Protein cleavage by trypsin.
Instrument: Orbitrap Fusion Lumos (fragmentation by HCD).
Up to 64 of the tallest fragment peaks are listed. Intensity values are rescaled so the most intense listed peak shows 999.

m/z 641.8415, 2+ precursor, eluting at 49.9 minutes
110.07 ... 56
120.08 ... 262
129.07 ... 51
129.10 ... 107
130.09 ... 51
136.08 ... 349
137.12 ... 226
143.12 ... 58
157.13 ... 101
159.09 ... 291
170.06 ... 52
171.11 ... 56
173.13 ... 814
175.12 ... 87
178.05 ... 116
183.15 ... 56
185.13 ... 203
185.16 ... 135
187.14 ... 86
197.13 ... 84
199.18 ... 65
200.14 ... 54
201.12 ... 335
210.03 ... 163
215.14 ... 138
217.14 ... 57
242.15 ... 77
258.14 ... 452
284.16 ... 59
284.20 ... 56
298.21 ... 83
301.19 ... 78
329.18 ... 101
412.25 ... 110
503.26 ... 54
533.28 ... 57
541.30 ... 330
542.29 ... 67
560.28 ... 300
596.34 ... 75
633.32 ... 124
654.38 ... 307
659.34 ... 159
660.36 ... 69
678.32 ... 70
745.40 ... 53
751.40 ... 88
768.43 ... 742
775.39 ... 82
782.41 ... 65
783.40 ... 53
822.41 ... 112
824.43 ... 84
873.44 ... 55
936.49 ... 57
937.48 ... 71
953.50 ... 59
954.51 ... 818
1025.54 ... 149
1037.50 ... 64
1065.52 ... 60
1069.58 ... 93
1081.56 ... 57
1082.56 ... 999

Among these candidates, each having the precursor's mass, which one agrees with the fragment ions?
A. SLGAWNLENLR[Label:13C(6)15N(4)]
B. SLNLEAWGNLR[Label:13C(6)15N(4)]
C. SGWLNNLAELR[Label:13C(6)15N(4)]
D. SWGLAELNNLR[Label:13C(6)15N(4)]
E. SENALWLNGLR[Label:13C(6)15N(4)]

Pick A, SLGAWNLENLR[Label:13C(6)15N(4)]. Compare the matched b and y ions: 12 for A, 5 for B, 2 for C, 4 for D and 3 for E.

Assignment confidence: high
Matched peaks:
- 129.07: internal GA
- 143.12: internal LG-CO
- 159.09: imm. W
- 171.11: internal LG
- 173.13: a2
- 185.13: y1
- 201.12: b2
- 242.15: internal LGA
- 258.14: b3
- 298.21: y2
- 301.19: a4
- 329.18: b4
- 412.25: y3
- 541.30: y4
- 654.38: y5
- 751.40: y6-NH3
- 768.43: y6
- 936.49: y7-H2O
- 937.48: y7-NH3
- 954.51: y7
- 1025.54: y8
- 1082.56: y9